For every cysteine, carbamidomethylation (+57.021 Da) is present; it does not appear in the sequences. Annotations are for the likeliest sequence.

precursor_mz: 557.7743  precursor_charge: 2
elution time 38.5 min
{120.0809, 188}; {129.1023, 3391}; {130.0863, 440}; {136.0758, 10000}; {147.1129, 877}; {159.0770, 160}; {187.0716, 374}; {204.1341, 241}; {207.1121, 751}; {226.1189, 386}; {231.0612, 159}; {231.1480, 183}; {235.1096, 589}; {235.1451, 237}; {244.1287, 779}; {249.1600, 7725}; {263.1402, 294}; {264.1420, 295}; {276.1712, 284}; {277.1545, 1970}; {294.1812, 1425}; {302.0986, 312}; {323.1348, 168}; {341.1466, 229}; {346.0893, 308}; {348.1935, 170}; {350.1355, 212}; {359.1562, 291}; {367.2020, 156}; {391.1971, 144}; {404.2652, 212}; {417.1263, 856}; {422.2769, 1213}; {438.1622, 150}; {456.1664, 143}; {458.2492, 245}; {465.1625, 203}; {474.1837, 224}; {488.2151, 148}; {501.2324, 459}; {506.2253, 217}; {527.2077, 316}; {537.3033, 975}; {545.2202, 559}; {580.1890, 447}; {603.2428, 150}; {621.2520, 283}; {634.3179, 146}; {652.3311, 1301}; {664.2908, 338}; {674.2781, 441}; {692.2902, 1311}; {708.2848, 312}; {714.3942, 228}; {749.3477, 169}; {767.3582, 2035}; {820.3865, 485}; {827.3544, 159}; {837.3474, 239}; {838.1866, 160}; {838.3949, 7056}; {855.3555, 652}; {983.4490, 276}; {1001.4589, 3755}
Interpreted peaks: 147.1129 = y1 +K | 294.1812 = y2 +F | 422.2769 = y3 +K | 537.3033 = y4 +D | 652.3311 = y5 +D | 767.3582 = y6 +D | 838.3949 = y7 +A | 1001.4589 = y8 +Y | 501.2324 = y8++ | 277.1545 = b2 +IY | 348.1935 = b3 +A | 129.1023 = y1-H2O | 130.0863 = y1-NH3 | 276.1712 = y2-H2O | 404.2652 = y3-H2O | 634.3179 = y5-H2O | 749.3477 = y6-H2O | 820.3865 = y7-H2O | 983.4490 = y8-H2O | 249.1600 = a2 | 159.0770 = int AD-CO | 187.0716 = int AD | 207.1121 = int YA-CO | 231.0612 = int DD | 235.1096 = int YA | 244.1287 = int DK | 302.0986 = int ADD | 346.0893 = int DDD | 350.1355 = int YAD | 359.1562 = int DDK | 391.1971 = int DKF | 417.1263 = int ADDD | 465.1625 = int YADD | 474.1837 = int DDDK | 506.2253 = int DDKF | 120.0809 = immonium F | 136.0758 = immonium Y
Hits:
* IYADDDKFK (0.99)
Modified residues: none; Elemental formula: C51H75N11O17; Precursor error: -0.2 ppm; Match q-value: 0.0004; From protein: SHSP domain-containing protein (A0A8R2LV58); Protein positions: 71-79; Residues the ladder does not order: none

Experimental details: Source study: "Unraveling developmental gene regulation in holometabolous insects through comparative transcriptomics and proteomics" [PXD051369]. Material from Bombyx mori was analysed. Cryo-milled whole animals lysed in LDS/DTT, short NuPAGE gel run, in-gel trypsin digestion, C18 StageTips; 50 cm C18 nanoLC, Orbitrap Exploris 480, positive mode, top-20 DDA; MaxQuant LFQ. Sample conditions: material: whole animal; time: egg, freshly laid (white); stage: egg. The enzyme used for digestion was trypsin. Which instrument and fragmentation? Orbitrap Exploris 480 and HCD.